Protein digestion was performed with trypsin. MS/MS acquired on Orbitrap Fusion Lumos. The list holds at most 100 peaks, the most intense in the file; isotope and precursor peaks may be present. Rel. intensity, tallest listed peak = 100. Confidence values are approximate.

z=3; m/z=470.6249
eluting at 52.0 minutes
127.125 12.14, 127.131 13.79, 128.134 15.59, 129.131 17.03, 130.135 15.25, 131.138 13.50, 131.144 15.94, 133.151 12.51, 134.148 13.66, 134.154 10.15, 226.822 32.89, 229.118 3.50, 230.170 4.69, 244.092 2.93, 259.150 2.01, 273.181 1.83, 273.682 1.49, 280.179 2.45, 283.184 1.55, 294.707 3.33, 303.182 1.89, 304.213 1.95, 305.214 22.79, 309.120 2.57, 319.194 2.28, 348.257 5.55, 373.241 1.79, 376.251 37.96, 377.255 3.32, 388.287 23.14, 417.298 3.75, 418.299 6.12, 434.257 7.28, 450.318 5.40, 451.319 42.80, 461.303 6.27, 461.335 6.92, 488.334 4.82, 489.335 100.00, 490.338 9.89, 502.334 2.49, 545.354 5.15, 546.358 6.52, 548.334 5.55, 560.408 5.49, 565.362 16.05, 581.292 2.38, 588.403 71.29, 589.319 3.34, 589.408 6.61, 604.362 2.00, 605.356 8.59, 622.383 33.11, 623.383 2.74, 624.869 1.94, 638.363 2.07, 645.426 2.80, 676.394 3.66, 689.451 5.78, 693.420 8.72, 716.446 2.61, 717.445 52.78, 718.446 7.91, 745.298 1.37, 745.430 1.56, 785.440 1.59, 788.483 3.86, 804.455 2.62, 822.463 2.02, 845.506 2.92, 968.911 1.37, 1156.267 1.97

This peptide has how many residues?
Residues: 8.

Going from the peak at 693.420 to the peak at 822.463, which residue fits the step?
The interval measures 129.043 and matches glutamate (E), residue mass 129.043.

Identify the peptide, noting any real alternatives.
[+304.2071]-ALVEAGNK[+304.2071] (near certain, 99%)

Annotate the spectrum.
reporter = 127.125; reporter = 127.131; reporter = 128.134; reporter = 129.131; reporter = 130.135; reporter = 131.138; reporter = 131.144; reporter = 133.151; reporter = 134.148; reporter = 134.154; internal-VE = 229.118; y2^2 = 283.184; y3-NH3^2 = 303.182; intact tag = 305.214; a1 = 348.257; b1 = 376.251; b1 iso1 = 377.255; y1 = 451.319; a2 = 461.335; b2 = 489.335; b2 iso1 = 490.338; y2-NH3 = 548.334; a3 = 560.408; y2 = 565.362; b3 = 588.403; b3 iso1 = 589.408; y3-NH3 = 605.356; y3 = 622.383; y3 iso1 = 623.383; y4-NH3 = 676.394; a4 = 689.451; y4 = 693.420; b4 = 717.445; b4 iso1 = 718.446; b5 = 788.483; y5-H2O = 804.455; y5 = 822.463; b6 = 845.506

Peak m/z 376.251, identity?
m/z 376.251 = b1; the first residue (A), charge 1+.

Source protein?
Large ribosomal subunit protein bL12 (rplL, Q6MJ06), residues 87 to 94.